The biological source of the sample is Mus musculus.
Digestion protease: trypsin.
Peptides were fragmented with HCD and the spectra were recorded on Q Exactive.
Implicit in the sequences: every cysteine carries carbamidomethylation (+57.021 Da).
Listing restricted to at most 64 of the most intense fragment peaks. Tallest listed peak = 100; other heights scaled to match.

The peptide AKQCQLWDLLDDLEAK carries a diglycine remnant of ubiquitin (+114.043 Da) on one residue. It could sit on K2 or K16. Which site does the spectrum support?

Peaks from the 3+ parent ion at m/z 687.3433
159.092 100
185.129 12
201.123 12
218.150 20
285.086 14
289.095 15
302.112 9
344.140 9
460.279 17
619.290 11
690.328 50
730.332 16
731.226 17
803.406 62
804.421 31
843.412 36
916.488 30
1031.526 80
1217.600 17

y6 at 690.328, y7 at 803.406 and y9 at 1031.526: consistent with K2, not with K16. The residue carrying it is K2: AK[GG]QCQLWDLLDDLEAK.

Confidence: 99%
Peak annotations: 159.092 Imm-W, 201.123 y2-NH3, 218.150 y2, 289.095 internal-QC, 302.112 internal-WD, 460.279 y4, 690.328 y6, 730.332 b5, 803.406 y7, 843.412 b6, 916.488 y8, 1031.526 y9, 1217.600 y10